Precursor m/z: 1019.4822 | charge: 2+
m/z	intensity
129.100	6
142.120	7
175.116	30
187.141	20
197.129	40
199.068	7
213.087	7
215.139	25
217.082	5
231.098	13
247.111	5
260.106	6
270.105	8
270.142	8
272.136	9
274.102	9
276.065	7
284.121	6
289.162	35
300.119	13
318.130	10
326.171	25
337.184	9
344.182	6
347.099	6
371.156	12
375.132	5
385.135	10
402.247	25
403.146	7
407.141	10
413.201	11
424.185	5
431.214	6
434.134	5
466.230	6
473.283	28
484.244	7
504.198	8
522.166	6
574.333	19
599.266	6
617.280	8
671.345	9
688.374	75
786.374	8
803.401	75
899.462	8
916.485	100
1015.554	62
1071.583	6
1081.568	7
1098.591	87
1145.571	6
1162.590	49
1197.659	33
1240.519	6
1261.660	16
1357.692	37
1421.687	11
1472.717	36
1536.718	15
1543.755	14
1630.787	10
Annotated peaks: 175.116: y1, 289.162: y2, 402.247: y3, 473.283: y4, 574.333: y5, 688.374: y6, 803.401: y7, 916.485: y8, 1015.554: y9, 1162.590: y10, 1261.660: y11, 1421.687: y12, 1536.718: y13, 215.139: b2, 344.182: b3, 431.214: b4, 617.280: b6, 272.136: y2-NH3, 671.345: y6-NH3, 786.374: y7-NH3, 899.462: y8-NH3, 1098.591: y10-CH4SO, 1145.571: y10-NH3, 1197.659: y11-CH4SO, 1357.692: y12-CH4SO, 1472.717: y13-CH4SO, 1543.755: y14-CH4SO, 1630.787: y15-CH4SO, 197.129: b2-H2O, 326.171: b3-H2O, 413.201: b4-H2O, 484.244: b5-H2O, 599.266: b6-H2O, 187.141: a2, 213.087: int(TE-H2O), 217.082: int(ES), 231.098: int(TE), 247.111: int(VM[Oxidation]), 260.106: int(C[Carbamidomethyl]V), 274.102: int(SAD), 276.065: int(DC[Carbamidomethyl]), 300.119: int(TES-H2O), 318.130: int(TES), 375.132: int(DC[Carbamidomethyl]V), 403.146: int(ESAD), 407.141: int(C[Carbamidomethyl]VM[Oxidation]), 434.134: int(SADC[Carbamidomethyl]), 522.166: int(DC[Carbamidomethyl]VM[Oxidation])
Top candidate: LTESADC[Carbamidomethyl]VM[Oxidation]VLDNTALNR
Est. probability: 99%
Modified residues: carbamidomethylation on C7 and oxidation on M9
Molecular formula: C82H140N24O32S2
Calculated monoisotopic mass: 2036.9507 Da
Error: -0.4 ppm
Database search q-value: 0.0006
Observed mass: 2036.950 Da

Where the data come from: Species listed for the study: Spodoptera frugiperda and Trichoplusia ni. Sample details: strain: Sf21; material: cells; extract: tryptic peptides, high pH reversed-phase prefractionated; method: MaxQuant Andromeda peak list, HCD FTMS. Digestion: trypsin. Fragment m/z values are singly charged equivalents where a charge could be assigned, and as recorded otherwise.